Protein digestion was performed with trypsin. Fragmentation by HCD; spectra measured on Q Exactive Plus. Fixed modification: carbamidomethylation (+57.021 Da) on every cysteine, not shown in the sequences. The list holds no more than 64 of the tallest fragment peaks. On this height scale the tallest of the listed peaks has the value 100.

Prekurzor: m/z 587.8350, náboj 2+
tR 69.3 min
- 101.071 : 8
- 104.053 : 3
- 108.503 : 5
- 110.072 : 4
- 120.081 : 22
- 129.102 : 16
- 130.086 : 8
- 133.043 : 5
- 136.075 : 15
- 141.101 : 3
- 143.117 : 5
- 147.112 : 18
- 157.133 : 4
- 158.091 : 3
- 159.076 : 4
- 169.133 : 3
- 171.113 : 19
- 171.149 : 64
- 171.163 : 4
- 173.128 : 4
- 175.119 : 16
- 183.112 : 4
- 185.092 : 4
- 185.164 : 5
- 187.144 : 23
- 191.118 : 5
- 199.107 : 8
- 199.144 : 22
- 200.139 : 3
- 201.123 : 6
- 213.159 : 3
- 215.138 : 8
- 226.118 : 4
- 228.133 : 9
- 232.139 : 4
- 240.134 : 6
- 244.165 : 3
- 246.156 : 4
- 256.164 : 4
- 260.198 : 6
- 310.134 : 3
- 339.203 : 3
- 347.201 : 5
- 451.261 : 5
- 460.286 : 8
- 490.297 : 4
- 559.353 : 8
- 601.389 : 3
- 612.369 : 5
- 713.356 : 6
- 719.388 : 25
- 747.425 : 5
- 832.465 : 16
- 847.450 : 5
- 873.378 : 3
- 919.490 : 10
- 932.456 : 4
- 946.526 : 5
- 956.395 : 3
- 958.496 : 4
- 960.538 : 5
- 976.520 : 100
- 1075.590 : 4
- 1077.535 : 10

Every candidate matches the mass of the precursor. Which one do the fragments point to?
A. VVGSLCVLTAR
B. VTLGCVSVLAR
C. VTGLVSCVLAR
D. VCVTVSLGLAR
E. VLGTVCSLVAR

A, peptide VVGSLCVLTAR. Matching b and y ions: 12 for A, 4 for B, 4 for C, 3 for D and 4 for E.

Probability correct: 0.99
Peaks accounted for: 133.043 (C(cam) immonium) | 158.091 (y1-NH3) | 171.149 (a2) | 173.128 (internal-SL-CO) | 175.119 (y1) | 183.112 (internal-SL-H2O) | 185.164 (internal-VL-CO) | 187.144 (internal-LT-CO) | 199.144 (b2) | 201.123 (internal-SL) | 213.159 (internal-VL) | 215.138 (internal-LT) | 246.156 (y2) | 256.164 (b3) | 347.201 (y3) | 460.286 (y4) | 559.353 (y5) | 719.388 (y6) | 832.465 (y7) | 919.490 (y8) | 958.496 (y9-H2O) | 976.520 (y9) | 1075.590 (y10)